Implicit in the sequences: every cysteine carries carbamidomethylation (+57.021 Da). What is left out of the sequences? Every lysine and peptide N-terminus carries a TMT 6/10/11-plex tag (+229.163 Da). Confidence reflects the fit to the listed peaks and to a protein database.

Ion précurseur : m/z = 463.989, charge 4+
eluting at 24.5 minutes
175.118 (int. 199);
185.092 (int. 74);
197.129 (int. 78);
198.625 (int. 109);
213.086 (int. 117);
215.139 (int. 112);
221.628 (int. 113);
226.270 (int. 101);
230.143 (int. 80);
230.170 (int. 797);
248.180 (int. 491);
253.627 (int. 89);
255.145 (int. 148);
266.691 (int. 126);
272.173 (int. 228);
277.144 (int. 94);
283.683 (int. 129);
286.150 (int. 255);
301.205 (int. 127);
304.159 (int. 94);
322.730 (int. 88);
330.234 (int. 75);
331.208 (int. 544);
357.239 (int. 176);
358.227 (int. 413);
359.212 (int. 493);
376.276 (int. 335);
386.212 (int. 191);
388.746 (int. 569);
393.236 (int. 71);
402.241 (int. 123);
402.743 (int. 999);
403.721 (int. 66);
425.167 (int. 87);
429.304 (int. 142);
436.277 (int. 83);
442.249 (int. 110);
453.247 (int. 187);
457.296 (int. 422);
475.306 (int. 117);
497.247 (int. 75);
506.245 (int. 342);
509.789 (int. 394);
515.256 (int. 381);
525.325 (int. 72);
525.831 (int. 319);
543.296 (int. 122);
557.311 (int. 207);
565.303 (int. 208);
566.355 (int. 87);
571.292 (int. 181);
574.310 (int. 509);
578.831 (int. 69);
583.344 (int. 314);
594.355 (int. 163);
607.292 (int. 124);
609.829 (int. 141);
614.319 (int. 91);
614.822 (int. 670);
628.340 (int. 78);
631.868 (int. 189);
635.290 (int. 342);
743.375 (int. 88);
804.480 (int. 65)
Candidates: {"EM(ox)EAELEDERK": "very strong, 99%"}
Mods: oxidation on M2 | Formula: C71[13C]8H131N17[15N]2O29S | Calculated mass: 1851.9290 Da | Share of listed intensity explained: 30% | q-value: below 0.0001 | Protein's organism: Homo sapiens | Observed mass: 1851.927 Da
Ions assigned:
mz,ion
230.170,intact tag
266.691,y2++
359.212,b1
376.276,y1
442.249,b2-CH4SO
453.247,y5++
506.245,b2
509.789,y6++
565.303,y7-H2O++
571.292,b3-CH4SO
574.310,y7++
607.292,a3
609.829,y8++
635.290,b3

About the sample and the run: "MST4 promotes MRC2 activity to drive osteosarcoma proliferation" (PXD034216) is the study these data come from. Origin (species): Homo sapiens. For digestion, trypsin was used. Spectra were recorded on Orbitrap Fusion using HCD fragmentation.